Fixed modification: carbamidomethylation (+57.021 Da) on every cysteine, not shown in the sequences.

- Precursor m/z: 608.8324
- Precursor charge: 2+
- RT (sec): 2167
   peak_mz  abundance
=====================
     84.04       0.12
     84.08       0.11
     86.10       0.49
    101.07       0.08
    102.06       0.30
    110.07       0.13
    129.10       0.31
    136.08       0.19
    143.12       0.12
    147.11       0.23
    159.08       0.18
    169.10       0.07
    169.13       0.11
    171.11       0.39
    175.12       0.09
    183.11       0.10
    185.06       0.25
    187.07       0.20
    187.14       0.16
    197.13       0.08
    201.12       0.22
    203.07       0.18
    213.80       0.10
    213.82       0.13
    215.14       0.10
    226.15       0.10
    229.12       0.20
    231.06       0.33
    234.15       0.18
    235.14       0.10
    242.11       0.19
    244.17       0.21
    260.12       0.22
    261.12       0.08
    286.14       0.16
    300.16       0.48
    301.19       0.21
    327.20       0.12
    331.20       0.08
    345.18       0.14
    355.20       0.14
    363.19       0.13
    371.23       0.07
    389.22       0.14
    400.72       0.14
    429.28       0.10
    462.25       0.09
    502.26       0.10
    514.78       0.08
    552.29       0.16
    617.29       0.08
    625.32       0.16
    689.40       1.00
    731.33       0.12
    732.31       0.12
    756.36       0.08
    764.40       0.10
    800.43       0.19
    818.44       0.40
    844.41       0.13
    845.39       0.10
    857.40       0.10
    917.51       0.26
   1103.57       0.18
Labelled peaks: y1 +K = 147.11 | y2 +P = 244.17 | y3 +G = 301.19 | y4 +K = 429.28 | y6 +PY = 689.40 | y7 +E = 818.44 | y8 +V = 917.51 | y10 +GE = 1103.57 | y10 2+ = 552.29 | b2 +LG = 171.11 | b3 +E = 300.16 | b6 +VEP = 625.32 | y1-H2O = 129.10 | y2-H2O = 226.15 | y7-H2O = 800.43 | y7-H2O 2+ = 400.72 | y9-H2O 2+ = 514.78 | a2 = 143.12 | int GE-CO = 159.08 | int GE = 187.07 | int EV-CO = 201.12 | int EV = 229.12 | int PY = 261.12 | int GEV = 286.14 | int PYK = 389.22 | imm E-H2O = 84.04 | imm K-NH3 = 84.08 | imm L/I = 86.10 | imm E = 102.06 | imm Y = 136.08
Putative IDs:
#1 LGEVEPYKGPK - firm
Elemental formula: C56H89N13O17
Calculated monoisotopic mass: 1215.6499 Da
Mass error: +0.3 ppm
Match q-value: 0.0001

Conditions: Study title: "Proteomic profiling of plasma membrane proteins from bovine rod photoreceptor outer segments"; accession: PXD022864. Species in the dataset: Bos taurus and Mus musculus. Sample conditions: material: retina serial section; section number: 3. Proteolysis was carried out with trypsin. These are HCD spectra acquired on Q Exactive HF.